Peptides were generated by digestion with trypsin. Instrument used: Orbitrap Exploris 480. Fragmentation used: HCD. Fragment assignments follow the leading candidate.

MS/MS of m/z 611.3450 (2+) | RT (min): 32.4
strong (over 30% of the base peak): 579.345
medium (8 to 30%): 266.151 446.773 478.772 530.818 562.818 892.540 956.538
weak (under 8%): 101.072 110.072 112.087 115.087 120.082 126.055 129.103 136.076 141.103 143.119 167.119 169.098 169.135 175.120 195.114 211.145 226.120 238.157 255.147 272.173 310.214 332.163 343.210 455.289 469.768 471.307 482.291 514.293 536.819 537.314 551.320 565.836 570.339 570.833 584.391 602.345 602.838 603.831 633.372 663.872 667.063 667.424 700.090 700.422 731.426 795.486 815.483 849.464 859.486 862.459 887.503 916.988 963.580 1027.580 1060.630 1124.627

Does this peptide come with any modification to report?
Yes, report oxidation on M6.

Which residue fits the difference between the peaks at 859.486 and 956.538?
The spacing of 97.052 matches proline (P), whose residue mass is 97.053.

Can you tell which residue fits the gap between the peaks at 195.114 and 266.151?
Here the gap is 71.037, a match for alanine (A) with its residue mass of 71.037.

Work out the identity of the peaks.
y1	175.12
y2	272.17
y3	343.21
y4	471.31
y5	584.39
y6	731.43
y7	859.49
y8	956.54
y8^2+	478.77
y9	1027.58
y9^2+	514.29
y10	1124.63
y10^2+	562.82
b2	195.11
b3	266.15
y2-NH3	255.15
y6-CH4SO	667.42
y7-CH4SO	795.49
y8-CH4SO	892.54
y8-CH4SO^2+	446.77
y9-CH4SO	963.58
y9-CH4SO^2+	482.29
y10-CH4SO	1060.63
y10-CH4SO^2+	530.82
b8-CH4SO	815.48
b8-NH3	862.46
a2	167.12
a3	238.16
parent-CH4SO^2+	579.35
parent-H2O^2+	602.35
parent-NH3^2+	602.84
Q immonium	101.07
R-NH3 immonium	112.09

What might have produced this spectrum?
PPAPQM[Oxidation]IKAPR
Conf.: almost certain, 99%

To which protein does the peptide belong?
Dissimilatory sulfite reductase alpha subunit (SAMN02745219_00872, A0A1M6D9M2, Desulfofundulus thermosubterraneus), residues 432 to 442.

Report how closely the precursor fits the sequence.
Taking 611.3423 as the calculated m/z, the error equals +4.5 ppm.